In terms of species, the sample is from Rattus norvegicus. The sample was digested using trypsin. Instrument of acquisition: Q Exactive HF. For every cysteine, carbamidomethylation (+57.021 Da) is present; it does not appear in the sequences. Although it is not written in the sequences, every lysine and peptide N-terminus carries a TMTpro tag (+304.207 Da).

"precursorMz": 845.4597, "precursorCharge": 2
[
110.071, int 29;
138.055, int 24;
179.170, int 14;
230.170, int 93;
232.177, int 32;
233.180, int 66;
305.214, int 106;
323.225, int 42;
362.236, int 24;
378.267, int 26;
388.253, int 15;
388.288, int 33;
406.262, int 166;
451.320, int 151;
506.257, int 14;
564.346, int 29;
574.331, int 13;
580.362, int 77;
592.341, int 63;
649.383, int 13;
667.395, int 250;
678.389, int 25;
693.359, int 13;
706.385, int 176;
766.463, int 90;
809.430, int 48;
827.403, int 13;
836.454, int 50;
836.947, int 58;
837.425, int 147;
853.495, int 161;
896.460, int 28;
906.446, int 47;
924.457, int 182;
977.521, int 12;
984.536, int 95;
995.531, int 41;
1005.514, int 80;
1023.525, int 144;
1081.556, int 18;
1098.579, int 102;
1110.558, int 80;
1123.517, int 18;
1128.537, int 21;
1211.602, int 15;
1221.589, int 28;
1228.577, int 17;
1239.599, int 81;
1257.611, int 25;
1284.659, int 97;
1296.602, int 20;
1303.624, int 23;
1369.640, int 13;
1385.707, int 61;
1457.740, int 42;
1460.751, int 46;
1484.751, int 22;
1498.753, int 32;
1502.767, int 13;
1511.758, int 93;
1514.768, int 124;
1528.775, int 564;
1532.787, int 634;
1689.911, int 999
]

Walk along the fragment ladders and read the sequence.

Precursor at m/z 845.4597 and 2+, hence neutral mass 1688.905 Da.

We read the y series from the C-terminus, starting from water plus a proton (19.018):
y1 451.320: +432.302 = K(+304.21)
y2 580.362: +129.042 = E
y3 667.395: +87.033 = S
y4 766.463: +99.068 = V
y5 853.495: +87.032 = S
y6 984.536: +131.041 = M
y7 1098.579: +114.043 = N
y8 1284.659: +186.080 = W
What remains between the final y ion and the whole peptide (MH+)? 405.25 = T with the terminal +304.21

b series (read from the N-terminus; start 1.007, a proton):
b1 406.262: +405.255 = T with the terminal +304.21
b2 592.341: +186.079 = W
b3 706.385: +114.044 = N
b4 837.425: +131.040 = M
b5 924.457: +87.032 = S
b6 1023.525: +99.068 = V
b7 1110.558: +87.033 = S
b8 1239.599: +129.041 = E
From the final b ion to the full peptide (MH+, water subtracted): 432.30 = K(+304.21)

Record: peptide TWNMSVSEK, matched; mass 1688.905 Da, calculated.

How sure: very strong, 99%
Assignments:
tag ion 305.214
a1 378.267
b1 406.262
y1 451.320
a2 564.346
b2-H2O 574.331
y2 580.362
b2 592.341
y3-H2O 649.383
y3 667.395
a3 678.389
b3 706.385
y4 766.463
a4 809.430
prec-H2O(2+) 836.454
prec-NH3(2+) 836.947
b4 837.425
y5 853.495
a5 896.460
b5-H2O 906.446
b5 924.457
y6 984.536
a6 995.531
b6-H2O 1005.514
b6 1023.525
y7-NH3 1081.556
y7 1098.579
b7 1110.558
a8 1211.602
b8-H2O 1221.589
b8 1239.599
y8 1284.659
prec 1689.911